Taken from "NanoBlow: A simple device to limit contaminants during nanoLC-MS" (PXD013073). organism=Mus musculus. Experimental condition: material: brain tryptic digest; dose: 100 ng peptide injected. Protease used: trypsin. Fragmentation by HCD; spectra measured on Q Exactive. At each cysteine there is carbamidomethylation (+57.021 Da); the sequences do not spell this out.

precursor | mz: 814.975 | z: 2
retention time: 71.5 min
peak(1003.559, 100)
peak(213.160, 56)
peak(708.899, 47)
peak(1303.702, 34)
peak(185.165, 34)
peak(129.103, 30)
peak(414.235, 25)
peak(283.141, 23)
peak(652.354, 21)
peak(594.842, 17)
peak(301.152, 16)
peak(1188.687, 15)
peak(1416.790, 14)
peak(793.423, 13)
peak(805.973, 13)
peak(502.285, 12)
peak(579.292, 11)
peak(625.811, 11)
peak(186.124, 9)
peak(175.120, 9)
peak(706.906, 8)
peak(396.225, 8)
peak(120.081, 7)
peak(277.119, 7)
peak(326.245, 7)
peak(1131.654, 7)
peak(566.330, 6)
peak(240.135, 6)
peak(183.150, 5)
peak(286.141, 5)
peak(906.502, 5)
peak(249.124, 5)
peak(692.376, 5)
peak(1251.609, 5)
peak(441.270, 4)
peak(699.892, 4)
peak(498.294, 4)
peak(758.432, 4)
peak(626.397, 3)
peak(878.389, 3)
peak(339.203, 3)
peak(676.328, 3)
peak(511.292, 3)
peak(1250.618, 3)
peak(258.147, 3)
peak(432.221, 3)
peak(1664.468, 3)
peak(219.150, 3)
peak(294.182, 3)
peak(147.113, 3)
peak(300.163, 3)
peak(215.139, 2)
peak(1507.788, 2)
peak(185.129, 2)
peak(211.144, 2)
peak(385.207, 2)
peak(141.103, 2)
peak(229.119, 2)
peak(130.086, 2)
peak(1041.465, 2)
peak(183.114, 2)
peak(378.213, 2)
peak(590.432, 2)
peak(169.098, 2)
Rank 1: LVIN[Deamidated]GKPITIFQER
ID confidence: 99%
PTMs: deamidation on N4; Molecular formula: C75H125N19O21; Backbone bonds with an ion: 12 of 13; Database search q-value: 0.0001; Residues whose order the peaks leave open: Q12-E13
Fragment matches:
peak(1003.559, 100) y8
peak(213.160, 56) b2
peak(708.899, 47) y12^2
peak(1303.702, 34) y11
peak(185.165, 34) a2
peak(129.103, 30) n/a
peak(414.235, 25) int(IN[Deamidated]GK)
peak(283.141, 23) n/a
peak(652.354, 21) y11^2
peak(594.842, 17) y10^2
peak(301.152, 16) int(N[Deamidated]GK)
peak(1188.687, 15) y10
peak(1416.790, 14) y12
peak(793.423, 13) y6
peak(805.973, 13) p-H2O^2
peak(502.285, 12) y8^2
peak(579.292, 11) y4
peak(625.811, 11) n/a
peak(186.124, 9) int(GK)
peak(175.120, 9) y1
peak(706.906, 8) n/a
peak(396.225, 8) n/a
peak(120.081, 7) F immonium
peak(277.119, 7) n/a
peak(326.245, 7) b3
peak(1131.654, 7) y9
peak(566.330, 6) y9^2
peak(240.135, 6) n/a
peak(183.150, 5) int(PI-CO)
peak(286.141, 5) int(IN[Deamidated]G)
peak(906.502, 5) y7
peak(249.124, 5) n/a
peak(692.376, 5) y5
peak(1251.609, 5) n/a
peak(441.270, 4) b4
peak(699.892, 4) y12-H2O^2
peak(498.294, 4) b5
peak(758.432, 4) y13^2
peak(626.397, 3) n/a
peak(878.389, 3) n/a
peak(339.203, 3) n/a
peak(676.328, 3) n/a
peak(511.292, 3) n/a
peak(1250.618, 3) n/a
peak(258.147, 3) n/a
peak(432.221, 3) y3
peak(1664.468, 3) n/a
peak(219.150, 3) n/a
peak(294.182, 3) n/a
peak(147.113, 3) n/a
peak(300.163, 3) n/a
peak(215.139, 2) int(IT)
peak(1507.788, 2) n/a
peak(185.129, 2) n/a
peak(211.144, 2) int(PI)
peak(385.207, 2) int(VIN[Deamidated]G)
peak(141.103, 2) n/a
peak(229.119, 2) int(IN[Deamidated])
peak(130.086, 2) n/a
peak(1041.465, 2) n/a
peak(183.114, 2) n/a
peak(378.213, 2) n/a
peak(590.432, 2) n/a
peak(169.098, 2) n/a